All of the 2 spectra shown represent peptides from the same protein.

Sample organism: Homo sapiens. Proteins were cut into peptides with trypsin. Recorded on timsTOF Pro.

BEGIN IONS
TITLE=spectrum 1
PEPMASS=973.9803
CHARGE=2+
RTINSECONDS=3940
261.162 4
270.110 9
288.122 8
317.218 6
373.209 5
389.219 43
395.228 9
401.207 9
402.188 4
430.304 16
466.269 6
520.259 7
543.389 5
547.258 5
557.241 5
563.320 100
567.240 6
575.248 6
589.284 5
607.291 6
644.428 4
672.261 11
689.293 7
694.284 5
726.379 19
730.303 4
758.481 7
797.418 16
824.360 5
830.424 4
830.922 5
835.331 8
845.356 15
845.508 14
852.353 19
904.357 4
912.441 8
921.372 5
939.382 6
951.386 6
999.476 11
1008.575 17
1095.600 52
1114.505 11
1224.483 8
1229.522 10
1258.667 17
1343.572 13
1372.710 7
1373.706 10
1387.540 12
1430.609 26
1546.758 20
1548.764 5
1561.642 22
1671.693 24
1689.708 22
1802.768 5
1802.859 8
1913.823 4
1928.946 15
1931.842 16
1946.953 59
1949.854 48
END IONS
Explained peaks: p 1946.95 | y(10) 1095.60 | y(13) 1546.76 | b(7) 852.35 | y(11) 1258.67 | y(9) 1008.58 | y(4) 430.30 | y(8) 845.51 | b(12)-NH3 1387.54 | b(6)-NH3 672.26 | y(12) 13C 1373.71 | b(3)-H2O 270.11 | b(4) 401.21 | b(7)-NH3 835.33 | b(3) 288.12 | y(7) 758.48 | b(6) 689.29 | y(12) 1372.71 | b(5) 575.25 | b(8) 939.38 | y(3) 317.22 | b(8)-H2O 921.37 | y(14) 2+ 13C 830.92 | y(5) 543.39 | a(4) 373.21 | a(5) 547.26 | a(7) 824.36 | b(5)-H2O 557.24 | y(6) 644.43 | y(14) 2+ 830.42
Best match: GTEIC(+71.04)NYSYSNTILAVK, 99%

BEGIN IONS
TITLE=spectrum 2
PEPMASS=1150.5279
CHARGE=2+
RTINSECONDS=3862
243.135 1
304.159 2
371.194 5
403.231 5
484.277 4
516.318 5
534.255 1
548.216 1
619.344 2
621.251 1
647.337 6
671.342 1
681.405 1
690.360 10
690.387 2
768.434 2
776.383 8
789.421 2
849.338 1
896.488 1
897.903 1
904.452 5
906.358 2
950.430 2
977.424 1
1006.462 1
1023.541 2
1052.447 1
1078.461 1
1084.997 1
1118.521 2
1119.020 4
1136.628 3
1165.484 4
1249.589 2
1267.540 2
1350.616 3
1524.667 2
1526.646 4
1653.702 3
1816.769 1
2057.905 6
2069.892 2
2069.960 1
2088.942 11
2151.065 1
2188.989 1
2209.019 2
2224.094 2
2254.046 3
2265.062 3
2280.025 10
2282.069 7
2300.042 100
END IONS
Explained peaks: p 2300.04 | y(5) 690.36 | b(6) 776.38 | b(5) 647.34 | y(16) 2057.91 | y(7) 904.45 | b(3) 371.19 | y(3) 403.23 | y(4) 516.32 | b(4) 484.28 | y(11) 1350.62 | y(13) 1653.70 | b(7) 950.43 | y(2) 304.16 | y(10) 1249.59 | y(12) 1524.67 | y(6) 789.42 | a(5) 619.34 | b(10) 1267.54 | b(2) 243.14 | y(14) 1816.77 | EQIY internal 534.26 | y(17)-H2O 2+ 1085.00
Best match: LEQIYEC(+71.04)TDTEDVC(+71.04)IVER, 99%

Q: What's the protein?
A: WD repeat domain phosphoinositide-interacting protein 2 (WIPI2, Q9Y4P8).

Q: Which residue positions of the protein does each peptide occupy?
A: LEQIYECTDTEDVCIVER (64-81), GTEICNYSYSNTILAVK (107-123).

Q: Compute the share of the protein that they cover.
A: The peptides cover 35 of the 454 residues, i.e. 8%.